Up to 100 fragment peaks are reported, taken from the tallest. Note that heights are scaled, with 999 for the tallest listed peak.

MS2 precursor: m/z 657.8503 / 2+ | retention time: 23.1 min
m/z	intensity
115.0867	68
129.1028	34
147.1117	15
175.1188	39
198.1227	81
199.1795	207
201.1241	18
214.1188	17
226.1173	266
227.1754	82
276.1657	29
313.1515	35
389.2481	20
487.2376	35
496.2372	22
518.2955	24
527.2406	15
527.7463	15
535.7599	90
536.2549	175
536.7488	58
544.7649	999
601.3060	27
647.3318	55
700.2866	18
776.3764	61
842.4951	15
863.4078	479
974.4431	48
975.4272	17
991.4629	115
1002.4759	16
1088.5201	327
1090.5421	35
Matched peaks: 544.7649 (y9++), 863.4078 (y7+), 1088.5201 (y9+), 226.1173 (internal PQ), 199.1795 (a2+), 536.2549 (y9-NH3++), 991.4629 (y8+), 535.7599 (y9-H2O++), 227.1754 (b2+), 198.1227 (internal PQ-CO), 776.3764 (y6+), 647.3318 (y5+), 974.4431 (y8-NH3+), 175.1188 (y1+), 313.1515 (internal PQS), 276.1657 (y2+), 601.3060 (y10++), 518.2955 (y4+), 496.2372 (y8++), 389.2481 (y3+)
Leading candidate: LLPQSEEEITR
How sure: 0.99
Lower-ranked matches: -
Calculated monoisotopic mass: 1313.6827 Da | Explained intensity: 89% | Backbone bonds with an ion: 10 of 10 | Species: Bacillus subtilis | Precursor neutral mass: 1313.686 Da | Stretches of unproven order: none

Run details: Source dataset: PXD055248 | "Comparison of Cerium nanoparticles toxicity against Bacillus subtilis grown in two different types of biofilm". The sample was obtained from Bacillus subtilis. The study compares the proteome of Bacillus subtilis grown in two biofilm modes, pellicle biofilm and swarming, and the bacterial response to cerium oxide and SiO2 nanoparticles at high and low concentrations in each mode. Shotgun proteomics was used to find differences linked to growth mode, such as sporulation, and to nanoparticle exposure, such as iron homeostasis. Conditions of this sample: strain: NCIB3610. Digestion: trypsin. Analysis was carried out on Q Exactive.